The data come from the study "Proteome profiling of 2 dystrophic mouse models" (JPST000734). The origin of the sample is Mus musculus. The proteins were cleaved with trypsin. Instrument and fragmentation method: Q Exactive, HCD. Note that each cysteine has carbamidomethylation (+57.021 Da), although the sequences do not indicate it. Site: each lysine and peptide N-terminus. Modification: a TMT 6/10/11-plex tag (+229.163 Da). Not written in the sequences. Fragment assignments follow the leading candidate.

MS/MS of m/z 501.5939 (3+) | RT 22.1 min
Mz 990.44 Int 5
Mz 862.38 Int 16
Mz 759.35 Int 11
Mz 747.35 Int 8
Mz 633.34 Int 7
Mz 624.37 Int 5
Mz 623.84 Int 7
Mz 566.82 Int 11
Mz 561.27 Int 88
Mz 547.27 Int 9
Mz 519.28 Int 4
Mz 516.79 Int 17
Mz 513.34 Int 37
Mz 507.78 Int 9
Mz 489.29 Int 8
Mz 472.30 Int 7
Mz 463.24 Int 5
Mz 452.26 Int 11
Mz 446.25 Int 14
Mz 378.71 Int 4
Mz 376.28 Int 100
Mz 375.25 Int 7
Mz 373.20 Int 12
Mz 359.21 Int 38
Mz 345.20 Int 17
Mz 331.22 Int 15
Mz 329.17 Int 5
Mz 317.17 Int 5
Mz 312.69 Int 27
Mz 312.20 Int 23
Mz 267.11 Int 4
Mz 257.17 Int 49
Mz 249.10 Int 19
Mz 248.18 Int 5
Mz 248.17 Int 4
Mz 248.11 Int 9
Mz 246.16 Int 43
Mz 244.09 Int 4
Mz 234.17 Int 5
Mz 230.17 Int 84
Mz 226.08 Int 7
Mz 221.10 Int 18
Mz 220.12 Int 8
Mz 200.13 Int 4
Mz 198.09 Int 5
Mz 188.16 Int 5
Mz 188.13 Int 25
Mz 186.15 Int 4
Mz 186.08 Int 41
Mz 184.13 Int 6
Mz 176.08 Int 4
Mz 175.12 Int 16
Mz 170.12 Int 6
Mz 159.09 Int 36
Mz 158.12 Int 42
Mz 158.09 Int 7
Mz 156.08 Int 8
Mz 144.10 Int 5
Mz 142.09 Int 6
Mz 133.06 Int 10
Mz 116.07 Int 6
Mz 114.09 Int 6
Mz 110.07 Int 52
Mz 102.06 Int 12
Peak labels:
376.28	y1
561.27	b3
230.17	intact tag
110.07	immonium H
257.17	y2^2+
359.21	b1
513.34	y2
159.09	immonium W
312.69	y3-NH3^2+
862.38	b5
331.22	a1
446.25	b2
102.06	immonium E
747.35	b4
624.37	y3-NH3
463.24	y5-NH3^2+
990.44	b6
378.71	y4^2+
244.09	N[Deamidated]Q internal
Sequences that fit:
1) ESDWN[Deamidated]QHK | confident, 98%
Mods: deamidation on N5
Elemental formula: C60[13C]8H101N15[15N]2O21
Error: +2.1 ppm
Explained intensity: 55%
Protein: Myc box-dependent-interacting protein 1 (Bin1, O08539)
Position in protein: 563-570
Organism: Mus musculus
Neutral mass: 1501.760 Da
Stretches of unproven order: none